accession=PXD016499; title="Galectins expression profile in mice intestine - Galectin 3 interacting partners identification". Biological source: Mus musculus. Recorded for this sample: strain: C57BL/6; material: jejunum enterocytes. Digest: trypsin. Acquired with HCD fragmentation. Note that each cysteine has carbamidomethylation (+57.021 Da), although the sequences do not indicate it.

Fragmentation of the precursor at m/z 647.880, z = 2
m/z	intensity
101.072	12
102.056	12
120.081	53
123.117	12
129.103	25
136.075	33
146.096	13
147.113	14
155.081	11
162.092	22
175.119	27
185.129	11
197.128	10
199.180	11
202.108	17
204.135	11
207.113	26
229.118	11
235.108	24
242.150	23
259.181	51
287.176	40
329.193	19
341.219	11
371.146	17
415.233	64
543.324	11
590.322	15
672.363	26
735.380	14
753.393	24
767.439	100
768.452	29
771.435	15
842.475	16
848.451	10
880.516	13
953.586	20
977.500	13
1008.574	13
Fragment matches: 175.12 y1, 767.44 y7, 880.52 y8, 1008.57 y9, 287.18 b2, 415.23 b3, 259.18 a2, 242.15 int(QL), 101.07 immonium Q, 120.08 immonium F
Best hit: [Delta:H(2)C(2)]-LFQLPTPPLSR - unlikely